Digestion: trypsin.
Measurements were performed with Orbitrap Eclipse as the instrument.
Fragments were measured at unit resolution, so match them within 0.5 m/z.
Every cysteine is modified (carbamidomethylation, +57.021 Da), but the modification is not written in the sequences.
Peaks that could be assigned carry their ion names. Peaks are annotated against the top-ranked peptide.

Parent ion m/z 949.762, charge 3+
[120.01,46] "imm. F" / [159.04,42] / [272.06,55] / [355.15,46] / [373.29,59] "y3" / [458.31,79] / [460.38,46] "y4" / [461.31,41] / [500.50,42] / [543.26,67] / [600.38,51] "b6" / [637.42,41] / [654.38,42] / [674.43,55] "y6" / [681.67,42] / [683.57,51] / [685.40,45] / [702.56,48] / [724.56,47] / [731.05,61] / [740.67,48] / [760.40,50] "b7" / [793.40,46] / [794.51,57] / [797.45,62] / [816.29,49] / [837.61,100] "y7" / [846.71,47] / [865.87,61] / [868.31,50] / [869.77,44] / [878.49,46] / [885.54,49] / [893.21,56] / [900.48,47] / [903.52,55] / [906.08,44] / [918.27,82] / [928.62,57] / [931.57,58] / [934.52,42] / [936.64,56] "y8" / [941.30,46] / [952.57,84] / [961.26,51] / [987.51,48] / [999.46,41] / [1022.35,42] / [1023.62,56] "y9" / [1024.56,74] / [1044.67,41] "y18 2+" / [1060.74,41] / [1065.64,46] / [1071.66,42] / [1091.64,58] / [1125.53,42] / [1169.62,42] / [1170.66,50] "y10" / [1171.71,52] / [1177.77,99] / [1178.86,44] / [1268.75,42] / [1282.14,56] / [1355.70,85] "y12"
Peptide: GCPDGLCPLDM[Oxidation]FLNAM[Oxidation]SVYTLSPEK (probable, 90%)
PTMs: oxidation on M11 and oxidation on M16 | Elemental formula: C122H191N29O41S4 | Theoretical neutral mass: 2846.2635 Da | Matched intensity: 20% | Cleavages seen: 10 of 24 | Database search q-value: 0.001